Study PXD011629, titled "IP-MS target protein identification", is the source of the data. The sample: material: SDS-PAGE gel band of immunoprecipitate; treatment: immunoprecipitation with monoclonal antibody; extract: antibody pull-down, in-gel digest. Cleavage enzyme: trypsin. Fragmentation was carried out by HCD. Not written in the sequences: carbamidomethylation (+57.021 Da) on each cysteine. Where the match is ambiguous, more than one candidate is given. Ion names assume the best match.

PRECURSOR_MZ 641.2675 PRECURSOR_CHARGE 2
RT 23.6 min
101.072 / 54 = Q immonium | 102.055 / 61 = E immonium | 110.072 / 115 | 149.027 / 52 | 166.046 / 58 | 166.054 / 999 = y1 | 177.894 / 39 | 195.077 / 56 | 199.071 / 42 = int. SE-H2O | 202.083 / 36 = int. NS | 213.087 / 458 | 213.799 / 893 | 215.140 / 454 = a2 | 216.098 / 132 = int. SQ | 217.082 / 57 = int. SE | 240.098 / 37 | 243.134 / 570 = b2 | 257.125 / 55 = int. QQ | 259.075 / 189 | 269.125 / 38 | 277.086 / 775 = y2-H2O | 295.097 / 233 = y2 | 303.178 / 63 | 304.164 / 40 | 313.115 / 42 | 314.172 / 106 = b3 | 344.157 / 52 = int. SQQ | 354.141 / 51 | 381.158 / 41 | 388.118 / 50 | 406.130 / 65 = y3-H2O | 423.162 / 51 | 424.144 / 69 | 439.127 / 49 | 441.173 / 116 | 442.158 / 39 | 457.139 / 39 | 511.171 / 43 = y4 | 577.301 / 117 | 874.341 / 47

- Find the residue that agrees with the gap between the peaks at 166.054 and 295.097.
  They sit 129.043 apart, and that matches glutamate (E) (residue mass 129.043).

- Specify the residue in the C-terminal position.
  Methionine, written M.

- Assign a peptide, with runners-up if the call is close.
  {"LEASQQNSEEM(ox)": 0.99}

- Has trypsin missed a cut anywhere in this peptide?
  Zero.

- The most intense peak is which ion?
  For m/z 166.054, the assignment is y1: the last residue (M), charge 1+.

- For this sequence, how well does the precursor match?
  Expected m/z 641.2668; deviation +1.1 ppm.

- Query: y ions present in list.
  y1, y2 and y4.